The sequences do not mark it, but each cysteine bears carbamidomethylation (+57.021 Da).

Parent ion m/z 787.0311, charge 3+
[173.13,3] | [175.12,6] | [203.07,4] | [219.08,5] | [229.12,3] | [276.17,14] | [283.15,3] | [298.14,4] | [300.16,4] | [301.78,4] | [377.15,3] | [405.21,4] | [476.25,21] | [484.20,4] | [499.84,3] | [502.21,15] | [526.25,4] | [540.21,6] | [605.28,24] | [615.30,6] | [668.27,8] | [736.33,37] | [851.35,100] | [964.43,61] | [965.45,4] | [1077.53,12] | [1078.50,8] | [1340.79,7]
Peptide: DSLDALQYFNDLIDMEAETR
Reliability: 99%
Taxon: Sordaria macrospora
Order not fixed by the main ion series: D1-S2, L3-A5, Q7-D11
Peak labels: 175.12 y1; 203.07 b2; 229.12 int LD; 276.17 y2; 298.14 b3-H2O; 300.16 int LDA; 377.15 int FND; 405.21 y3; 476.25 y4; 484.20 b5-H2O; 502.21 b5; 540.21 int YFND; 605.28 y5; 615.30 b6; 736.33 y6; 851.35 y7; 964.43 y8; 1077.53 y9

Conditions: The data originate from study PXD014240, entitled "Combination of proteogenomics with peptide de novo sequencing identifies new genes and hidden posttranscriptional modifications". The material is from Sordaria macrospora. Experimental condition: strain: R19027 (wild type); genotype: wild type; genome: PRJNA391581; material: mycelium; time: 7 days; medium: BMM liquid medium; method: trypsin digestion, pH 8. Protein digestion was performed with trypsin.